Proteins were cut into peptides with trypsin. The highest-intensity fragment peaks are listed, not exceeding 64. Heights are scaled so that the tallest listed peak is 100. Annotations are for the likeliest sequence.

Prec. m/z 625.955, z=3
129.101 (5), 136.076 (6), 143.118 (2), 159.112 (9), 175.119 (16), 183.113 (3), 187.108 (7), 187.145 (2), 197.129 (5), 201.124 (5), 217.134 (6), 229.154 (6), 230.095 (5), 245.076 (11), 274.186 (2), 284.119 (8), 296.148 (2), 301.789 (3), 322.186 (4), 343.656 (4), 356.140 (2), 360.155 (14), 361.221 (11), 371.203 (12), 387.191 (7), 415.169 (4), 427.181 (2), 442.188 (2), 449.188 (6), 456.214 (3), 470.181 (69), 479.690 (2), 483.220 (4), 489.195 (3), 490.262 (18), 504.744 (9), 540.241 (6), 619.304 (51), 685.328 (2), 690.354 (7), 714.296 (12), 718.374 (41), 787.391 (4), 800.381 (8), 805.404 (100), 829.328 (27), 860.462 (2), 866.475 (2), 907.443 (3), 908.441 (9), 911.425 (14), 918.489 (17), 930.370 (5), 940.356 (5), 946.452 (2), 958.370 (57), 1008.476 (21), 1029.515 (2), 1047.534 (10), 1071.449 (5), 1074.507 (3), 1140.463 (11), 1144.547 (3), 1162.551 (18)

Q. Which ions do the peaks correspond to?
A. y1 at 175.119; y2 at 274.186; y3 at 361.221; y4 at 490.262; y5 at 619.304; y6 at 718.374; y7 at 805.404; y8 at 918.489; y9 at 1047.534; y10 at 1162.551; b3 at 356.140; b4 at 470.181; b5^2+ at 284.119; b6 at 714.296; b7 at 829.328; b7^2+ at 415.169; b8 at 958.370; b8^2+ at 479.690; b9 at 1071.449; y7-H2O at 787.391; y9-H2O at 1029.515; y10-H2O at 1144.547; b8-H2O at 940.356; b10-H2O at 1140.463; a4 at 442.188; a8 at 930.370; int(SV-CO) at 159.112; int(LS-H2O) at 183.113; int(SV) at 187.108; int(LS) at 201.124; int(DE) at 245.076; int(PFD) at 360.155; int(PFDE) at 489.195

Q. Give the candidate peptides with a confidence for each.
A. HSMNPFDELSVEESVR
Probability correct: 99%